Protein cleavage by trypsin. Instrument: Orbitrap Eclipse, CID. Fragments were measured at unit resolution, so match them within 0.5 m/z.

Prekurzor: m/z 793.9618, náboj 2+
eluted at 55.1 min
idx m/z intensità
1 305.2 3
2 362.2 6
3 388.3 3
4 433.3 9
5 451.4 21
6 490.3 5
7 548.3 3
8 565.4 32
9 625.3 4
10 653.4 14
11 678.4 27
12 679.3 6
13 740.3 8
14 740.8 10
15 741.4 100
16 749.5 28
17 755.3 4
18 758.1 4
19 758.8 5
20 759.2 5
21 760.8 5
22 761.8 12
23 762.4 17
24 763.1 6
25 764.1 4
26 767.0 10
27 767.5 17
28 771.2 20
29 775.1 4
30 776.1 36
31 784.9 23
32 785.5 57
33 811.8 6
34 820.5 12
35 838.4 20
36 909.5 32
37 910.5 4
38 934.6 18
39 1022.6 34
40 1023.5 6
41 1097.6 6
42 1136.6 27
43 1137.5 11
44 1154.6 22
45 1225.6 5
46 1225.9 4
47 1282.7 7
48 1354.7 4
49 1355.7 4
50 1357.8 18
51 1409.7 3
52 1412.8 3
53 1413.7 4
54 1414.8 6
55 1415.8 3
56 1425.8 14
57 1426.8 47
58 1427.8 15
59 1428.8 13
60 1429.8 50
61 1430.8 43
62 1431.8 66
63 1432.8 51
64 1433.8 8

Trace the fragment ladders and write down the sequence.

Precursor m/z 793.9618, charge 2+, neutral mass 1585.909 Da.

y ions in order from the C-terminus, measured from water plus a proton (19.018):
y1 451.4: +432.4 = K(+304.21)
y2 565.4: +114.0 = N
y3 678.4: +113.0 = L/I
y4 749.5: +71.1 = A
y5 820.5: +71.0 = A
y6 934.6: +114.1 = N
y7 1097.6: +163.0 = Y
y8 1154.6: +57.0 = G
y9 1225.6: +71.0 = A
Taking the last y ion from MH+ leaves 361.3 = G with the terminal +304.21

Series: b; read from: N-terminus; start: a proton (1.007):
b1 362.2: +361.2 = G with the terminal +304.21
b2 433.3: +71.1 = A
b3 490.3: +57.0 = G
b4 653.4: +163.1 = Y
b5 767.5: +114.1 = N
b6 838.4: +70.9 = A
b7 909.5: +71.1 = A
b8 1022.6: +113.1 = L/I
b9 1136.6: +114.0 = N
From the final b ion to the full peptide (MH+, water subtracted): 432.3 = K(+304.21)

Matched to [TMTpro]-GAGYNAALNK[TMTpro], 1585.907 Da calc. Telling L from I takes more than these masses.

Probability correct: 99%
Ions assigned: 362.2: b1, 433.3: b2, 451.4: y1, 490.3: b3, 548.3: y2-NH3, 565.4: y2, 625.3: a4, 653.4: b4, 678.4: y3, 679.3: y3 M+1, 749.5: y4, 767.5: b5, 784.9: precursor-H2O++, 820.5: y5, 838.4: b6, 909.5: b7, 910.5: b7 M+1, 934.6: y6, 1022.6: b8, 1023.5: b8 M+1, 1097.6: y7, 1136.6: b9, 1137.5: b9 M+1, 1154.6: y8, 1225.6: y9